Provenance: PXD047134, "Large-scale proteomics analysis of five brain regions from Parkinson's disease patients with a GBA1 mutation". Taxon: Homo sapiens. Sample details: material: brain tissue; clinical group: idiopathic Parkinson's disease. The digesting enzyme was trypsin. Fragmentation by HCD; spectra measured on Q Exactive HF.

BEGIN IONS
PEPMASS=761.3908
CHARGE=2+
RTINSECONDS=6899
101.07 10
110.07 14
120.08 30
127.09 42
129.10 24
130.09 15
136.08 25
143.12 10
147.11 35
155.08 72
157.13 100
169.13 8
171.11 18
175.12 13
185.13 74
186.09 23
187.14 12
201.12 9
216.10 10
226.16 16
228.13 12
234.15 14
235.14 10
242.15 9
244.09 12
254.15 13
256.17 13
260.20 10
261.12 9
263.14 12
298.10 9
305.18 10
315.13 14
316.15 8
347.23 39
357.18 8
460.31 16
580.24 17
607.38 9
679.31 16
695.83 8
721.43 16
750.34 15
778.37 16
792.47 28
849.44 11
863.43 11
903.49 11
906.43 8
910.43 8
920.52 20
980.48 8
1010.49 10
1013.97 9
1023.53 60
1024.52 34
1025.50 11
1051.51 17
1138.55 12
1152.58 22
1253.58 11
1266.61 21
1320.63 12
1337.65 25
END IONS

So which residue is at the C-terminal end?
K (lysine).

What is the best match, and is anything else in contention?
AIANECQANFISIK
Posterior probability: 0.99
Lower-ranked matches: none found

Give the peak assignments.
147.11 (y(1)); 260.20 (y(2)); 347.23 (y(3)); 460.31 (y(4)); 607.38 (y(5)); 721.43 (y(6)); 792.47 (y(7)); 920.52 (y(8)); 1023.53 (y(9)); 1152.58 (y(10)); 1266.61 (y(11)); 1337.65 (y(12)); 185.13 (b(2)); 256.17 (b(3)); 129.10 (y(1)-H2O); 130.09 (y(1)-NH3); 903.49 (y(8)-NH3); 1320.63 (y(12)-NH3); 157.13 (a(2)); 186.09 (int AN); 201.12 (int IS); 216.10 (int NE-CO); 244.09 (int NE); 315.13 (int ANE); 101.07 (imm. Q); 120.08 (imm. F)

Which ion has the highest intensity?
That's a(2) at m/z 157.13, in other words the first 2 residues (AI), charge 1+, minus CO.